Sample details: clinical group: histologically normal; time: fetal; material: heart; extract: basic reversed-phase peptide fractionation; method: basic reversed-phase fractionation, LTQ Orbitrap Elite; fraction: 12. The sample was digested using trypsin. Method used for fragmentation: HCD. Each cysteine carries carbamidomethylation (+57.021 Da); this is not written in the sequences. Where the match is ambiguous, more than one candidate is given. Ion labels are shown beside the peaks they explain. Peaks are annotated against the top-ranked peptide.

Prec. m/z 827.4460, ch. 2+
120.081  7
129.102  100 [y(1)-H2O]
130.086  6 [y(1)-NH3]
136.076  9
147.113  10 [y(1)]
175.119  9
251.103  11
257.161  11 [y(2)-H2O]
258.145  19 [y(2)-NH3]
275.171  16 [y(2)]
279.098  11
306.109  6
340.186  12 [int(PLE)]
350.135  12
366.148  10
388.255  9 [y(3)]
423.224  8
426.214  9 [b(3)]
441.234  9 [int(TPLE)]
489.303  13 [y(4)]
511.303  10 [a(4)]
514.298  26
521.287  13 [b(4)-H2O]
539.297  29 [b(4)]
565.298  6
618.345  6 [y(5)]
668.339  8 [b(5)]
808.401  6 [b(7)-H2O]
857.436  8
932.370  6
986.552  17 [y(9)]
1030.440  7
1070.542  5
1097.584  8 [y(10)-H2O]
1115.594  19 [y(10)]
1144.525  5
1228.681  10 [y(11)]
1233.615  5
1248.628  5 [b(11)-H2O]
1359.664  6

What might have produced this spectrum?
- (pyro)-QWKIEGTPLETIQK, probability 99%

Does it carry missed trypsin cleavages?
It contains 1, located after K3.